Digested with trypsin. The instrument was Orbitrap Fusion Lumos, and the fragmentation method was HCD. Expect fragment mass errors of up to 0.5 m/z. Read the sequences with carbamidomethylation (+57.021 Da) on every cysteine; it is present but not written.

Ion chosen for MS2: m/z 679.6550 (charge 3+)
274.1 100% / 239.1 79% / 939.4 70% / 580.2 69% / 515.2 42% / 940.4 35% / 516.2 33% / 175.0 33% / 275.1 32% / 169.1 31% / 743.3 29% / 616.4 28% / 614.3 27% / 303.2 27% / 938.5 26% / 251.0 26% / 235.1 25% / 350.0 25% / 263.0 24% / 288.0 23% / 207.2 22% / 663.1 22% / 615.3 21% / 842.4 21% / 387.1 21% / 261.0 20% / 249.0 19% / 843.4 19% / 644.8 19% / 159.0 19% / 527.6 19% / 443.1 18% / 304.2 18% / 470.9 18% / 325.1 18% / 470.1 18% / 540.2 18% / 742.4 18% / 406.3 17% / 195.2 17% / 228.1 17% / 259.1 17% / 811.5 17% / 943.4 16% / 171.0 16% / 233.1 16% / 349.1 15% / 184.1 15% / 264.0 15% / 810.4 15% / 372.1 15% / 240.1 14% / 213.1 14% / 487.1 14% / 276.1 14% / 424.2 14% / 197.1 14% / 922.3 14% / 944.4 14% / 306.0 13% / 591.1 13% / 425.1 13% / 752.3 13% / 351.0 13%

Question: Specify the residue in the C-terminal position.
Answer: R, that is, arginine.

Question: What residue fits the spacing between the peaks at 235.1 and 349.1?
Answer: Gap of 114.0 observed, consistent with residue mass 114.0 for asparagine (N).

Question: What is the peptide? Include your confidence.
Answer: M[+15.9949]SNIEEFVQGHSSSVDVR
Match probability: 0.99

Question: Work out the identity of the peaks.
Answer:
175.0,y1+
195.2,y3++
235.1,b2+
274.1,y2+
349.1,b3+
372.1,y3-NH3+
591.1,b5+
644.8,b11++
943.4,y9+

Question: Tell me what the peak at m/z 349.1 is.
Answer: m/z 349.1 represents b3+, namely the first 3 residues (MSN), charge 1+.

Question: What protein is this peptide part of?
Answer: Uncharacterized protein ORF94 (ORF94, F1D1B6, Vibrio phage), residues 1 to 18.

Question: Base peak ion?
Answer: The peak at m/z 274.1 is y2+: the last 2 residues (VR), charge 1+.

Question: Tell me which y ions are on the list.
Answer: y1, y2, y3 and y9.